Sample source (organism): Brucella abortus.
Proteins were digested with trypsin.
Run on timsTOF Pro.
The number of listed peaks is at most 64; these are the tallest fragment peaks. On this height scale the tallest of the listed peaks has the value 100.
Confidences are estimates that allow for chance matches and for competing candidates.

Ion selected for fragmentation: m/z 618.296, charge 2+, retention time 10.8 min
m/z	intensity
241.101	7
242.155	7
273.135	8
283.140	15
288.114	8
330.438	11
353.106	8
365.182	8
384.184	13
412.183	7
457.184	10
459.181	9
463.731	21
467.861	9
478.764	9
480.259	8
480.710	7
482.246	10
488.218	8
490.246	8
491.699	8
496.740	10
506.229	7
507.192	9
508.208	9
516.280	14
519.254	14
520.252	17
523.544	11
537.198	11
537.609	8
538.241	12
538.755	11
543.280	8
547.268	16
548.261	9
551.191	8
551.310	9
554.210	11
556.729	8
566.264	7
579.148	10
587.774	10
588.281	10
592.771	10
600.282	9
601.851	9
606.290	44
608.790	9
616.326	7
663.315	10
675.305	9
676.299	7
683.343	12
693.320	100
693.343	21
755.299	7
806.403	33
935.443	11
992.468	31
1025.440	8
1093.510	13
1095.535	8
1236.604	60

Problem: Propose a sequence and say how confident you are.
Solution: AATGELSSSQER (99%)

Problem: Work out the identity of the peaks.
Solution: y6 at 693.320; y5 at 606.290; y7 at 806.403; y9 at 992.468; y10^2 at 547.268; b4-H2O at 283.140; y4 at 519.254; y10 at 1093.510; y8 at 935.443; y10-NH3^2 at 538.755; y9^2 at 496.740; y5-H2O at 588.281; y6-H2O at 675.305; b6 at 543.280; y9-NH3^2 at 488.218; y6-NH3 at 676.299; b5-H2O at 412.183

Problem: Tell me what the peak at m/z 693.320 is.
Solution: m/z 693.320 is assigned as y6, that is, the last 6 residues (SSSQER), charge 1+.

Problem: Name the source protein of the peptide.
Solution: RNA polymerase sigma factor RpoD (rpoD, Q57C32), residues 291 to 302.

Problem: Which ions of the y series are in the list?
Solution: y4, y5, y6, y7, y8, y9 and y10.

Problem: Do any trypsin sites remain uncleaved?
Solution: Missed cleavages: none.